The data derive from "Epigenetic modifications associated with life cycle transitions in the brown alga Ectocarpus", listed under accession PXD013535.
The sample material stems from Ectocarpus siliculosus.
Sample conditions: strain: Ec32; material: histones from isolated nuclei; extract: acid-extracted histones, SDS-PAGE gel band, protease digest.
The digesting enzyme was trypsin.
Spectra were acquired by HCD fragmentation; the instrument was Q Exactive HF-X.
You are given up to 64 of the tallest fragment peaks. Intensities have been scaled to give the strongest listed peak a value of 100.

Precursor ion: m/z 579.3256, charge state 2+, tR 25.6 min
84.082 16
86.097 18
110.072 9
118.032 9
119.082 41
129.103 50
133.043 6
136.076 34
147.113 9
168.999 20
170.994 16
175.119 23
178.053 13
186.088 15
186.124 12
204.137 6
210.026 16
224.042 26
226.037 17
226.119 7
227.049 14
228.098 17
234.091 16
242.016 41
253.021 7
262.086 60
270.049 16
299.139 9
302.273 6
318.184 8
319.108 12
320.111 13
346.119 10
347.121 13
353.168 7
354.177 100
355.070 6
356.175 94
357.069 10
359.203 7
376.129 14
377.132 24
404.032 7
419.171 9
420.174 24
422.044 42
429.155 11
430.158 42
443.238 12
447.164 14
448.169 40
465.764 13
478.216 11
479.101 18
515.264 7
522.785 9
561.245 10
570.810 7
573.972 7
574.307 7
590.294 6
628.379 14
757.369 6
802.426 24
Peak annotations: y1 +R = 175.119; y3 +SP = 359.203; y6 +GVI = 628.379; y7 +C[Propionamide] = 802.426; y8^2 +K = 465.764; y9^2 +N = 522.785; prec-NH3^2 = 570.810; K-NH3 immonium = 84.082; L/I immonium = 86.097
Proposed sequence: INKC[Propionamide]GVISPR, about even, 40%